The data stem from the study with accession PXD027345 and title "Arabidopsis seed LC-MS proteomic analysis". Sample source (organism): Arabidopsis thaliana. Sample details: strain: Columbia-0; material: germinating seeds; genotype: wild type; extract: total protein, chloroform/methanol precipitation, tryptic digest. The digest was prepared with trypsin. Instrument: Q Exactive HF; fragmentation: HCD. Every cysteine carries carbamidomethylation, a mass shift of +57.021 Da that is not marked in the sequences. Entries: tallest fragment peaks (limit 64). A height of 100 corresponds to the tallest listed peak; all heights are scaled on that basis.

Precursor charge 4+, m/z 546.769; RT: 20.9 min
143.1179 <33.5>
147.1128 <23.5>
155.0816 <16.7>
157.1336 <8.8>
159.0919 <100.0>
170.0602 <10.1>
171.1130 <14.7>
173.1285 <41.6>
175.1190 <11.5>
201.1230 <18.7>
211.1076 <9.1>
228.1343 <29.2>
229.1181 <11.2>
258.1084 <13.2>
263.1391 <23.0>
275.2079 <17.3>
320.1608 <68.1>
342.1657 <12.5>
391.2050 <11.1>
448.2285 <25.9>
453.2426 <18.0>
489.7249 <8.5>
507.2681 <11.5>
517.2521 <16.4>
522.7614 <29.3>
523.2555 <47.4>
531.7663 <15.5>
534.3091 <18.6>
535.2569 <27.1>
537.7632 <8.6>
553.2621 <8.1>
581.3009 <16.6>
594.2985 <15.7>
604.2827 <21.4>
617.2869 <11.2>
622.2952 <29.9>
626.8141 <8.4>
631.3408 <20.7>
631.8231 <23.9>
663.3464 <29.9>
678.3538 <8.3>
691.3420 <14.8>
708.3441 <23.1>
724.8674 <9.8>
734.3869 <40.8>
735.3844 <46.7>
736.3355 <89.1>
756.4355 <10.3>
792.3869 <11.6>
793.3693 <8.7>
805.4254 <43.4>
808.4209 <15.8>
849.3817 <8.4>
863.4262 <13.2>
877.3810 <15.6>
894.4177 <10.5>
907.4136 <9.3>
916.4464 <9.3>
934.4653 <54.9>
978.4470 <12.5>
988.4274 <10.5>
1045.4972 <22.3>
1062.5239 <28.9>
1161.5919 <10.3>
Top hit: RYAGSSNWTVQEAAECVKK (99%)
Modified residues: only the fixed ones | Elemental formula: C93H146N28O31S | Explained intensity: 66% | Cleavages seen: 15 of 18 | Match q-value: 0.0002 | Neutral mass: 2183.047 Da | Order not fixed by the main ion series: R1-A3, C16-V17
Labelled peaks: 147.11 y(1), 159.09 imm(W), 173.13 int. TV-CO, 201.12 int. TV, 228.13 int. VQ, 258.11 int. QE, 275.21 y(2), 391.21 b(3), 448.23 b(4), 507.27 a(5), 517.25 b(5)-H2O, 522.76 y(9)-H2O++, 523.26 y(9)-NH3++, 531.77 y(9)++, 534.31 y(4), 535.26 b(5), 553.26 b(10)-NH3++, 581.30 y(10)++, 594.30 a(6), 604.28 b(6)-H2O, 617.29 b(11)-NH3++, 622.30 b(6), 631.82 y(11)++, 663.35 y(5), 708.34 a(7), 724.87 y(12)++, 734.39 y(6), 736.34 b(7), 805.43 y(7), 916.45 y(8)-H2O, 934.47 y(8), 1045.50 y(9)-NH3, 1062.52 y(9), 1161.59 y(10)